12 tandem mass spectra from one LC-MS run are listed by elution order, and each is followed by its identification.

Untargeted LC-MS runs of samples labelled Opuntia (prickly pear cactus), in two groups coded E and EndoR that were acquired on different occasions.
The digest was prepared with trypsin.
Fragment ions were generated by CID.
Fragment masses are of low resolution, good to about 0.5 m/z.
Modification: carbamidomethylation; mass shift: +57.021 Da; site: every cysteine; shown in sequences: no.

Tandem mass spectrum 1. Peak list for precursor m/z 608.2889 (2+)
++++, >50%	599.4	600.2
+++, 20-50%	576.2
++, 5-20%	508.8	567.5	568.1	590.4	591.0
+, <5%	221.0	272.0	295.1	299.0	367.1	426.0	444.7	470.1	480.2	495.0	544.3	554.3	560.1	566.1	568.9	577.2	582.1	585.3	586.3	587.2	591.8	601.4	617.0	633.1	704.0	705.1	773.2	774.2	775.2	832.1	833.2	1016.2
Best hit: QAGWGVM(+15.99)ASHR
Conf.: confident
Alternative assignments: none close
Elemental formula: C51H78N18O15S; Calculated mass: 1214.5615 Da; Observed mass: 1214.563 Da; Residues the ladder does not order: Q1-A2, G3-W4, G5-V6, A8-R11
Interpreted peaks: {"470.1": "y4", "617.0": "y5", "773.2": "y7", "508.8": "y9²⁺", "426.0": "b4-NH3", "582.1": "b6-NH3", "599.4": "prec-H2O²⁺", "774.2": "y7 isotope"}

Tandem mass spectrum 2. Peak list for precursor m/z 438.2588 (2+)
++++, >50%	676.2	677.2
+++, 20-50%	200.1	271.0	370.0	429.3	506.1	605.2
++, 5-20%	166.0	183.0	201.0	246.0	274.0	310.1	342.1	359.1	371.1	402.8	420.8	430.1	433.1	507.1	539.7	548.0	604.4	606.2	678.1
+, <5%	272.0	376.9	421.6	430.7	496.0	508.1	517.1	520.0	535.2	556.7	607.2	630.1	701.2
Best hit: AQAVFLAR
Conf.: confident
Alternative assignments: none close
Elemental formula: C40H66N12O10; Calculated mass: 874.5025 Da; Observed mass: 874.503 Da; Residues the ladder does not order: A1-Q2
Interpreted peaks: {"246.0": "y2", "359.1": "y3", "506.1": "y4", "605.2": "y5", "676.2": "y6", "200.1": "b2", "271.0": "b3", "370.0": "b4", "517.1": "b5", "630.1": "b6", "701.2": "b7", "183.0": "b2-NH3", "429.3": "prec-H2O²⁺", "430.1": "prec-NH3²⁺", "371.1": "b4 isotope", "507.1": "y4 isotope", "606.2": "y5 isotope", "677.2": "y6 isotope"}

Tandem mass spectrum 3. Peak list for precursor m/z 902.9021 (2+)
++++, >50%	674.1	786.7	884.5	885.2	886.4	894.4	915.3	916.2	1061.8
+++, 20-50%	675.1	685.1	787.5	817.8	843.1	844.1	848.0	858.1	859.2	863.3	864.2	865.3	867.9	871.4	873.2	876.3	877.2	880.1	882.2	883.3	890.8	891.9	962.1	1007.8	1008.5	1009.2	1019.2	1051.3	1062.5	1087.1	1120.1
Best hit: MTHNSFEDGTPTWGPK
Conf.: fairly confident
Alternative assignments: none close
Elemental formula: C79H113N21O26S; Calculated mass: 1803.7886 Da; Observed mass: 1803.790 Da; Residues the ladder does not order: M1-T2, H3-D8, P11-K16
Interpreted peaks: {"685.1": "y6", "843.1": "y8", "786.7": "y14²⁺", "962.1": "b8", "1019.2": "b9", "1120.1": "b10"}

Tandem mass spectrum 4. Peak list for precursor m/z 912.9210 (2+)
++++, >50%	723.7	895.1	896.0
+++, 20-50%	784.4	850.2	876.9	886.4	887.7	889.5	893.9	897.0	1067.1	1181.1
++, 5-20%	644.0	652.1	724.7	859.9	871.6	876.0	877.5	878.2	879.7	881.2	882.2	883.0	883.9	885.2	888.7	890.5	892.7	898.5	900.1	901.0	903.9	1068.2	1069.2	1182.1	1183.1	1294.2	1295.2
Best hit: ASVCLLNCGPTGSETMK
Conf.: fairly confident
Alternative assignments: none close
Elemental formula: C73H125N21O27S3; Calculated mass: 1823.8216 Da; Observed mass: 1823.827 Da; Residues the ladder does not order: A1-V3, C4-L5, C8-G9, P10-T11, G12-K17
Interpreted peaks: {"652.1": "y6", "850.2": "y8", "1067.1": "y10", "1181.1": "y11", "1294.2": "y12", "784.4": "y14²⁺", "644.0": "b6", "900.1": "b8-H2O", "901.0": "b8-NH3", "903.9": "prec-H2O²⁺", "1068.2": "y10 isotope", "1182.1": "y11 isotope", "1295.2": "y12 isotope"}

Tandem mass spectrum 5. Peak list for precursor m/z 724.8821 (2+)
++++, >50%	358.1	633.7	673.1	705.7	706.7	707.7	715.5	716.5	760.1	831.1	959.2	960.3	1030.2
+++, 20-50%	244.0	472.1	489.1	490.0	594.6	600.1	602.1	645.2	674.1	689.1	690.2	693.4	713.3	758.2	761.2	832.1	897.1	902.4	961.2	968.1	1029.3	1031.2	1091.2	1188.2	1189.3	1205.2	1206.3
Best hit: FIGTAGAASALMNPK
Conf.: confident
Alternative assignments: none close
Elemental formula: C64H105N17O19S; Calculated mass: 1447.7493 Da; Observed mass: 1447.750 Da; Residues the ladder does not order: F1-I2, G3-T4, P14-K15
Interpreted peaks: {"244.0": "y2", "358.1": "y3", "489.1": "y4", "602.1": "y5", "673.1": "y6", "760.1": "y7", "831.1": "y8", "902.4": "y9", "959.2": "y10", "1030.2": "y11", "1188.2": "y13", "594.6": "y13²⁺", "689.1": "b8", "1091.2": "b12", "1205.2": "b13", "600.1": "b7-H2O", "758.2": "b9-H2O", "472.1": "b5-H2O or y4-NH3", "715.5": "prec-H2O²⁺", "674.1": "y6 isotope", "761.2": "y7 isotope", "832.1": "y8 isotope", "1031.2": "y11 isotope", "1189.3": "y13 isotope", "1206.3": "b13 isotope"}

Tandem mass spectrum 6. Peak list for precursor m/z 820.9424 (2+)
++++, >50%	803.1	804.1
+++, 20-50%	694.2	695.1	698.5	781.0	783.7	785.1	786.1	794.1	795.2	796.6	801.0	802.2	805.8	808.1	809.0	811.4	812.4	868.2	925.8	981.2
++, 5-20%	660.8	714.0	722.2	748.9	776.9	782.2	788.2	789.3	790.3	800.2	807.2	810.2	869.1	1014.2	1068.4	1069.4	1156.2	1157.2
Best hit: AFLLQSLSSPVHDAR
Conf.: confident
Alternative assignments: none close
Elemental formula: C73H117N21O22; Calculated mass: 1639.8682 Da; Observed mass: 1639.870 Da; Residues the ladder does not order: A1-Q5, P10-R15
Interpreted peaks: {"694.2": "y6", "781.0": "y7", "868.2": "y8", "981.2": "y9", "1068.4": "y10", "811.4": "prec-H2O²⁺", "869.1": "y8 isotope"}

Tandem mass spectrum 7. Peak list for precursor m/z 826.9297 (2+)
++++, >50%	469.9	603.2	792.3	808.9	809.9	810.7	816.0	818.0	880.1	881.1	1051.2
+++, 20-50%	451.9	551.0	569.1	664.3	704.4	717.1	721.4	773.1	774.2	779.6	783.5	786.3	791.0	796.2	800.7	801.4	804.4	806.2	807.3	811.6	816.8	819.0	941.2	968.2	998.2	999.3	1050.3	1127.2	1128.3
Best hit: VFVQEGIYDQVVEK
Conf.: fairly confident
Alternative assignments: none close
Elemental formula: C76H117N17O24; Calculated mass: 1651.8457 Da; Observed mass: 1651.845 Da; Residues the ladder does not order: V1-E5, G6-I7, Q10-K14
Interpreted peaks: {"717.1": "y6", "880.1": "y7", "1050.3": "y9", "603.2": "b5", "773.1": "b7", "1051.2": "b9", "818.0": "prec-H2O²⁺"}

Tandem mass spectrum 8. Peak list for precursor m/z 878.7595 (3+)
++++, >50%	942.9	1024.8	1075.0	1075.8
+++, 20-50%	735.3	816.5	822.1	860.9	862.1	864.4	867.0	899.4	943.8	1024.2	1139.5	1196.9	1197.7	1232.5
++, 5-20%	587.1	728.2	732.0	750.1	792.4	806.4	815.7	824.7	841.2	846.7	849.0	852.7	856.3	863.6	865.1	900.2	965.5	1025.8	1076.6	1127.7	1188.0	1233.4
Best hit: GLADETYSADGVALVQISGTSSHNNK
Conf.: fairly confident
Alternative assignments: none close
Elemental formula: C110H176N32O43; Calculated mass: 2633.2569 Da; Observed mass: 2633.257 Da; Residues the ladder does not order: G1-A3, G11-V15, Q16-I17, S18-K26
Interpreted peaks: {"806.4": "y16²⁺", "864.4": "y17²⁺", "899.4": "y18²⁺", "942.9": "y19²⁺", "1024.8": "y20²⁺", "1075.0": "y21²⁺", "1139.5": "y22²⁺", "1196.9": "y23²⁺", "732.0": "b15²⁺", "852.7": "b17²⁺", "587.1": "b6 or y11²⁺", "1188.0": "b24²⁺ or y23-H2O²⁺", "1232.5": "y24²⁺ or b13-H2O"}

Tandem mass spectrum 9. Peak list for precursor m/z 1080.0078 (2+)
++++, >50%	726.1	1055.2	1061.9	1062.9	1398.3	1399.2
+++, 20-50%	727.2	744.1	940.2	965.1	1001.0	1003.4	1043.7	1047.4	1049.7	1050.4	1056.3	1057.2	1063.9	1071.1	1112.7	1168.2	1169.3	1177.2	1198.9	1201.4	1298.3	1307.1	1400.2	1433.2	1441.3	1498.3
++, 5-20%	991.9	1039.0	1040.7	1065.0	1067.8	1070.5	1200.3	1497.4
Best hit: QAFDEAVTELDTLGEETYK
Conf.: fairly confident
Alternative assignments: none close
Elemental formula: C94H143N21O37; Calculated mass: 2157.9954 Da; Observed mass: 2158.001 Da; Residues the ladder does not order: Q1-A6, T8-E9, T12-L13, G14-K19
Interpreted peaks: {"726.1": "y6", "940.2": "y8", "1055.2": "y9", "1168.2": "y10", "1398.3": "y12", "1497.4": "y13", "1433.2": "b13", "744.1": "b7-NH3", "1201.4": "b11-H2O", "727.2": "y6 isotope", "1056.3": "y9 isotope", "1399.2": "y12 isotope"}

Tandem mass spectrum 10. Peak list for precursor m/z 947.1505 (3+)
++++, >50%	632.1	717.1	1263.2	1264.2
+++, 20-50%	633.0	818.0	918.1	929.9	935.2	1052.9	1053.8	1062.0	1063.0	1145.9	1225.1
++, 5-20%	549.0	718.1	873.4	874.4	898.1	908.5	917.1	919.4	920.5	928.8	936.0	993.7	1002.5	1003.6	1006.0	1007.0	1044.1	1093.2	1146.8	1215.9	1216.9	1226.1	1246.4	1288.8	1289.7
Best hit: IDHLQSQINELQTLLSSTTPASAKDE
Conf.: fairly confident
Alternative assignments: none close
Elemental formula: C120H199N33O46; Calculated mass: 2838.4247 Da; Observed mass: 2838.430 Da; Residues the ladder does not order: I1-I8, N9-L15, S16-T18, P20-A21, S22-A23
Interpreted peaks: {"549.0": "y5", "717.1": "y7", "818.0": "y8", "1093.2": "y11", "935.2": "b8", "1062.0": "b19²⁺", "1145.9": "b21²⁺", "1225.1": "b23²⁺", "1288.8": "b24²⁺", "898.1": "b25³⁺", "918.1": "b8-NH3", "908.5": "b16-H2O²⁺", "1002.5": "b18-H2O²⁺", "1052.9": "b19-H2O²⁺", "1215.9": "b23-H2O²⁺", "718.1": "y7 isotope", "936.0": "b8 isotope"}

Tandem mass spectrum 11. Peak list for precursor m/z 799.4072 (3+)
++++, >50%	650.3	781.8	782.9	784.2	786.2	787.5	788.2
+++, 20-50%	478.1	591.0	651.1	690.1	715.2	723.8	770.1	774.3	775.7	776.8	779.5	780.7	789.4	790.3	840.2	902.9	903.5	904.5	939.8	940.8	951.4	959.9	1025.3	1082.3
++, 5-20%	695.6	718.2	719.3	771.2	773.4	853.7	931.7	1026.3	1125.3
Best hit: DTSTLAENNVAENSFIVIMLSK
Conf.: fairly confident
Alternative assignments: none close
Elemental formula: C103H170N26O37S; Calculated mass: 2395.1941 Da; Observed mass: 2395.200 Da; Residues the ladder does not order: D1-L5, A6-E7, N8-S14, F15-V17, M19-K22
Interpreted peaks: {"478.1": "y4", "840.2": "y15²⁺", "939.8": "y17²⁺", "718.2": "b7", "723.8": "b14²⁺", "903.5": "b17²⁺", "959.9": "b18²⁺"}

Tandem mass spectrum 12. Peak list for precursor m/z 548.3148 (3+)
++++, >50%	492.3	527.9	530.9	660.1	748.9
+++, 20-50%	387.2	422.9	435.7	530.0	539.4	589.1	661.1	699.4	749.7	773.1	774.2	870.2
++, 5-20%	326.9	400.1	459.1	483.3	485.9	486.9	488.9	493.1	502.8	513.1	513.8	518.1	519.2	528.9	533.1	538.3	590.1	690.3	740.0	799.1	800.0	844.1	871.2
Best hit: VGTLDSLLALADDLVK
Conf.: fairly confident
Alternative assignments: none close
Elemental formula: C73H127N17O25; Calculated mass: 1641.9189 Da; Observed mass: 1641.923 Da; Residues the ladder does not order: V1-D5, S6-L8, D12-L14
Interpreted peaks: {"589.1": "y5", "660.1": "y6", "773.1": "y7", "387.2": "y7²⁺", "844.1": "y8", "422.9": "y8²⁺", "485.9": "b5", "400.1": "b8²⁺", "870.2": "b9", "435.7": "b9²⁺", "492.3": "b10²⁺", "527.9": "b11²⁺", "699.4": "b14²⁺", "748.9": "b15²⁺", "483.3": "b10-H2O²⁺", "690.3": "b14-H2O²⁺", "590.1": "y5 isotope", "661.1": "y6 isotope", "871.2": "b9 isotope"}